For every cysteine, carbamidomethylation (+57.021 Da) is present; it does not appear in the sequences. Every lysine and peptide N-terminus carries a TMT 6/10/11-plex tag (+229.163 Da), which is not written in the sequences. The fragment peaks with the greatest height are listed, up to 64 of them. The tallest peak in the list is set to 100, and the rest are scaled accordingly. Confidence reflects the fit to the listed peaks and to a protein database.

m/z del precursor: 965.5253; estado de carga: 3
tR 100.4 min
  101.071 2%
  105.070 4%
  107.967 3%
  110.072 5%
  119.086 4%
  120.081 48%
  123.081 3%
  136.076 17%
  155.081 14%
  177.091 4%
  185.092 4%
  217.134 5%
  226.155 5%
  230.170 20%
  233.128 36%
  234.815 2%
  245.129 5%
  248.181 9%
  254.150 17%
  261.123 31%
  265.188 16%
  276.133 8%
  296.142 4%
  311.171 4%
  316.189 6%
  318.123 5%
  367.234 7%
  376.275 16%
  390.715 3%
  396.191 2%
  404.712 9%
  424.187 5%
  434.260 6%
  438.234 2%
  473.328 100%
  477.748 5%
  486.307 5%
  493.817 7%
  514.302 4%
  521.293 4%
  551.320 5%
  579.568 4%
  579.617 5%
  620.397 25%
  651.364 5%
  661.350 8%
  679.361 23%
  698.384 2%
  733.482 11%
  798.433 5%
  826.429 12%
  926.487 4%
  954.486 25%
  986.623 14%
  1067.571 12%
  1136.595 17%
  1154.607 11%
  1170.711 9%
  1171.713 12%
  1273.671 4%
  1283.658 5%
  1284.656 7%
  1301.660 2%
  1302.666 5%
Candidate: GFSGTFQLSFPYYPSPGVLFPK 90%
Mass error: +2.8 ppm
Explained intensity: 83%
Bond coverage: 13 of 21
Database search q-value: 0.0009
From protein: Heterochromatin protein 1-binding protein 3 (Hp1bp3, Q3TEA8)
Position in protein: 404-425
Neutral mass: 2893.554 Da
Interpreted peaks: 376.275 = y1 | 473.328 = y2 | 620.397 = y3 | 733.482 = y4 | 986.623 = y7 | 493.817 = y7 2+ | 1170.711 = y9 | 434.260 = b2 | 521.293 = b3 | 679.361 = b5 | 826.429 = b6 | 954.486 = b7 | 1067.571 = b8 | 1154.607 = b9 | 661.350 = b5-H2O | 1136.595 = b9-H2O | 1283.658 = b10-H2O | 1284.656 = b10-NH3 | 651.364 = a5 | 798.433 = a6 | 926.487 = a7 | 155.081 = int. PG | 185.092 = int. PS | 217.134 = int. FP-CO | 233.128 = int. PY-CO | 245.129 = int. FP | 254.150 = int. PGV | 261.123 = int. PY | 276.133 = int. FQ | 367.234 = int. PGVL | 424.187 = int. PYY | 438.234 = int. PSPGV | 514.302 = int. PGVLF | 551.320 = int. PSPGVL | 101.071 = imm. Q | 120.081 = imm. F | 136.076 = imm. Y | 230.170 = tag ion | 1171.713 = y9 isotope

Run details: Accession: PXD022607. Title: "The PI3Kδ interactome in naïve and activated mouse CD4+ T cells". Source organism: Mus musculus. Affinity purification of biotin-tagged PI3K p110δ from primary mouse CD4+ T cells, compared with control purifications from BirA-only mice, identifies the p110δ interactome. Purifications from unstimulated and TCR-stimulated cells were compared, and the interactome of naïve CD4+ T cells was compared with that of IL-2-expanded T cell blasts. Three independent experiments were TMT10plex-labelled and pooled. Recorded for this sample: material: CD4+ T cell blasts; extract: streptavidin affinity purification; mixed: p110δ-AviTag vs control pull-down, unstimulated vs TCR-stimulated. Digested with trypsin. The instrument in this experiment was Q Exactive Plus; ions were fragmented by HCD.